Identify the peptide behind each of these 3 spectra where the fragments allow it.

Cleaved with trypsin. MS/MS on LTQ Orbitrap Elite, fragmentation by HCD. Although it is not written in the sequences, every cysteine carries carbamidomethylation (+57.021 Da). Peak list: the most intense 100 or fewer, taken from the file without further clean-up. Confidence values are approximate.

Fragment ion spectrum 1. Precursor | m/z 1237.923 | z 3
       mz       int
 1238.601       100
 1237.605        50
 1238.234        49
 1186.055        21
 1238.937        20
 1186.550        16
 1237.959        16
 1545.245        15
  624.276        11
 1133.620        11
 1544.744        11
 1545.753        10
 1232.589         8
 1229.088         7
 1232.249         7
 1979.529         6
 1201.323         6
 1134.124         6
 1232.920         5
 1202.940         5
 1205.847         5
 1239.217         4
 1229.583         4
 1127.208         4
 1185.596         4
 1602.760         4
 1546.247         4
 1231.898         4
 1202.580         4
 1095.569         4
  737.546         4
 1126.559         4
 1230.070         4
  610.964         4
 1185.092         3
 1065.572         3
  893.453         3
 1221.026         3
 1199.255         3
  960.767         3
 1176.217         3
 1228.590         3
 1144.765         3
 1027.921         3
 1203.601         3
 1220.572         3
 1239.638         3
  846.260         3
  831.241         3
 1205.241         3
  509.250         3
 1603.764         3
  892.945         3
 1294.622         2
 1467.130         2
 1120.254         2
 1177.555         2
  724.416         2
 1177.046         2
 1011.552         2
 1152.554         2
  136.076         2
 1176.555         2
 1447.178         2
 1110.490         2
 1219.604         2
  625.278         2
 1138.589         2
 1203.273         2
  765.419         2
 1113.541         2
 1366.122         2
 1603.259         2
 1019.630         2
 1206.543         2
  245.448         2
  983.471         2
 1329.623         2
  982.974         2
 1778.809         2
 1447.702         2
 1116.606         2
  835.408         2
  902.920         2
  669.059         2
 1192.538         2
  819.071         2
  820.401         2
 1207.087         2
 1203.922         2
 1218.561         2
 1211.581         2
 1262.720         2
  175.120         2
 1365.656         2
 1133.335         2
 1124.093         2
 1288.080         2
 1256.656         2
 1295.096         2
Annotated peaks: 136.076 [imm(Y)], 175.120 [y1], 509.250 [b6], 624.276 [b7], 625.278 [b7 iso1], 820.401 [b9], 892.945 [y15++], 893.453 [y15++ iso1], 1138.589 [y10], 1230.070 [b24++], 1232.249 [prec-NH3+++], 1232.589 [prec-NH3+++ iso1], 1232.920 [prec-NH3+++ iso2], 1329.623 [y24++], 1544.744 [y28++], 1545.245 [y28++ iso1], 1545.753 [y28++ iso2], 1546.247 [y28++ iso3]
Peptide: VSAGGHDPVYAAACNVATADFNRNDGQ(deam)LLHNTQAR [25%]; or VSAGGHDPVYAAACNVATADFNRNDGQLLHNTQ(deam)AR [25%]; or VSAGGHDPVYAAACNVATADFNRNDGQLLHN(deam)TQAR [20%]; or VSAGGHDPVYAAACNVATADFNRN(deam)DGQLLHNTQAR [5%]; or anything else [25%]

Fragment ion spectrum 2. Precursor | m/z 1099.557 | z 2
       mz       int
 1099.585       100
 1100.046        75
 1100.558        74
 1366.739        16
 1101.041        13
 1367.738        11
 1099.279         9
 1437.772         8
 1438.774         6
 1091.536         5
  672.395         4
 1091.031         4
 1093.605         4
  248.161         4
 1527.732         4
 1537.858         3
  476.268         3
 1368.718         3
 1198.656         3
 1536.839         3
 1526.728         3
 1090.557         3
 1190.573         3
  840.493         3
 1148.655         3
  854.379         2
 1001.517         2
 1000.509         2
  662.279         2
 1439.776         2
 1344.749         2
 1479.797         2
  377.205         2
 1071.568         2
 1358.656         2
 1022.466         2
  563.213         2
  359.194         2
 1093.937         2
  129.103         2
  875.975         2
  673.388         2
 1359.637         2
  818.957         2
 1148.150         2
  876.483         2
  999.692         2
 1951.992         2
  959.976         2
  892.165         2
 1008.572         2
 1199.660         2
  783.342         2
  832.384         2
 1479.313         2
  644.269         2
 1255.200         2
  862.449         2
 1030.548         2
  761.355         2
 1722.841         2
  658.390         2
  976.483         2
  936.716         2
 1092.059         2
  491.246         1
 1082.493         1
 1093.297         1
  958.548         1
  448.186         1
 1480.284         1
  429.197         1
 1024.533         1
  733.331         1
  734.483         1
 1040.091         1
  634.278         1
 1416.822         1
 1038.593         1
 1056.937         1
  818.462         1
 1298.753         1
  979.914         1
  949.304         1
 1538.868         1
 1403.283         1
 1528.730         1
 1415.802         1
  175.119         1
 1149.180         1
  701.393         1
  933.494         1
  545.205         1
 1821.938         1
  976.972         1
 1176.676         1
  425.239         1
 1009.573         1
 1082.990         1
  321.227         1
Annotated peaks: -
Peptide: unknown

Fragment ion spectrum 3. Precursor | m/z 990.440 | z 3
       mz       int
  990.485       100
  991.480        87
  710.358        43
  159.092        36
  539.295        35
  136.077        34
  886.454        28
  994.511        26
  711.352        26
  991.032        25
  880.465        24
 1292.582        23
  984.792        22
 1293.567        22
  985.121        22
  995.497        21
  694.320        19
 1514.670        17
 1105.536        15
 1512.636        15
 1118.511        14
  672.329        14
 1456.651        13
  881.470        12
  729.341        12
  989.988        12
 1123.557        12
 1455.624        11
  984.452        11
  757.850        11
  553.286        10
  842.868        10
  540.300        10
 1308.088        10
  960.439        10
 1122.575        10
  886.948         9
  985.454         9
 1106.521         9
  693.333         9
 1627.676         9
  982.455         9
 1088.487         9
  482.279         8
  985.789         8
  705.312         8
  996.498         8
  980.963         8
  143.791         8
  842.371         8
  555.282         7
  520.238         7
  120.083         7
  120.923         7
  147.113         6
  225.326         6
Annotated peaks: 120.083 [imm(F)], 136.077 [imm(Y)], 147.113 [y1], 159.092 [imm(W)], 482.279 [y4], 539.295 [y5], 540.300 [y5 iso1], 672.329 [y13++], 693.333 [y7-NH3], 710.358 [y7], 729.341 [y14++], 757.850 [y15++], 842.371 [b15++], 842.868 [b15++ iso1], 880.465 [y9], 881.470 [y9 iso1], 984.452 [prec-H2O+++], 984.792 [prec-NH3+++], 985.121 [prec-NH3+++ iso1], 985.454 [prec-NH3+++ iso2], 985.789 [prec-NH3+++ iso3], 995.497 [y10], 996.498 [y10 iso1], 1088.487 [b9], 1105.536 [y11-H2O], 1106.521 [y11-NH3], 1123.557 [y11], 1292.582 [b11], 1455.624 [b12], 1512.636 [b13], 1514.670 [y15]
Peptide: LGWSQYHDTGFYGNGYQN(deam)GIGNGPTHK [85%]; or LGWSQYHDTGFYGN(deam)GYQNGIGNGPTHK [5%]
Calculated monoisotopic mass: 2968.3165 Da